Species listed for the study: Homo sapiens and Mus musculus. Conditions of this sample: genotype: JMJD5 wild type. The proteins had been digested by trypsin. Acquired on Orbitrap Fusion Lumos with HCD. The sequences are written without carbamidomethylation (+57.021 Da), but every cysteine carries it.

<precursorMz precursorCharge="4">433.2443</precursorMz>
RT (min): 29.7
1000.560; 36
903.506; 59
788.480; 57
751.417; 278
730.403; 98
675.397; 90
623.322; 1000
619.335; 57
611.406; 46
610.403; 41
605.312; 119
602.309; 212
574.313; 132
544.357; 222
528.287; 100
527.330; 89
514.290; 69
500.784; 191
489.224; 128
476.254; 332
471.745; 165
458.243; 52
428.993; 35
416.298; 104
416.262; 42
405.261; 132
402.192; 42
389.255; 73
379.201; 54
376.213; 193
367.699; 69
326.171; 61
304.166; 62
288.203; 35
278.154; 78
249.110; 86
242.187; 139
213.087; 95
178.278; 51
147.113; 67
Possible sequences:
#1 RMNSLKPDLMQLRK, very high
Molecular formula: C73H132N24O20S2
Monoisotopic mass: 1728.9491 Da
Error: -0.6 ppm
Explained intensity: 38%
Bond coverage: 10 of 13
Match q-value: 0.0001
Peak annotations: y1 (147.113), y3 (416.298), y4 (544.357), y5 (675.397), y6 (788.480), y7 (903.506), y8 (1000.560), y8²⁺ (500.784), b3 (402.192), b4 (489.224), b5 (602.309), b6 (730.403), b8²⁺ (471.745), b9²⁺ (528.287), y4-NH3 (527.330), a5 (574.313), p-NH3⁴⁺ (428.993), internal-PDL (326.171)
Looks chimeric with: IKFPTMK, 2+, precursor 432.75. Ions: b2 (242.187), y2 (278.154), y3 (379.201), b3 (389.255), y4 (476.254), y5 (623.322), y6 (751.417)